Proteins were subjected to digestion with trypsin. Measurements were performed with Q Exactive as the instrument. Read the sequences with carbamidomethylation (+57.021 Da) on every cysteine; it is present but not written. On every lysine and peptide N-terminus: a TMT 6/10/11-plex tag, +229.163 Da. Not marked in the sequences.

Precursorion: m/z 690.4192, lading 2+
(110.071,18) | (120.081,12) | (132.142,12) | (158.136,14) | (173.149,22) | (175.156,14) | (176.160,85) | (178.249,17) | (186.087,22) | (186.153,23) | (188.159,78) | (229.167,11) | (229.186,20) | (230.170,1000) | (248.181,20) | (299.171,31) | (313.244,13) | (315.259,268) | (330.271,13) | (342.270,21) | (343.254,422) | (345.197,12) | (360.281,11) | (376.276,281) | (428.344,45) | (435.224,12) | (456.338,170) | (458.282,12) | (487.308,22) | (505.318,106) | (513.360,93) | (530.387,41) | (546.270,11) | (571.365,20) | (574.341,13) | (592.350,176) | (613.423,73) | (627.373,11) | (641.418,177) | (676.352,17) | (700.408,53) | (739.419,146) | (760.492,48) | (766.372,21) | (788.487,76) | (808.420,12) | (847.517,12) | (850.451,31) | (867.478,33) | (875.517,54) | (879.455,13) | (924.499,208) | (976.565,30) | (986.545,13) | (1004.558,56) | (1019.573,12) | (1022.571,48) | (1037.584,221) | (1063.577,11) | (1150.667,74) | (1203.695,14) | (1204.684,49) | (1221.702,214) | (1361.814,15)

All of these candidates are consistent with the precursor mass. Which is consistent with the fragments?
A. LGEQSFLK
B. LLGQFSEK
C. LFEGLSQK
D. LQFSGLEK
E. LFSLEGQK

The peptide is LLGQFSEK (B).

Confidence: 99%
Interpreted peaks: 120.081: imm(F), 186.087: int. GQ, 230.170: tag ion, 299.171: int. LGQ, 315.259: a_1+, 343.254: b_1+, 376.276: y_1+, 428.344: a_2+, 456.338: b_2+, 487.308: y_2-H2O+, 505.318: y_2+, 513.360: b_3+, 574.341: y_3-H2O+, 592.350: y_3+, 613.423: a_4+, 641.418: b_4+, 739.419: y_4+, 760.492: a_5+, 788.487: b_5+, 850.451: y_5-NH3+, 867.478: y_5+, 875.517: b_6+, 924.499: y_6+, 976.565: a_7+, 986.545: b_7-H2O+, 1004.558: b_7+, 1019.573: y_7-H2O+, 1037.584: y_7+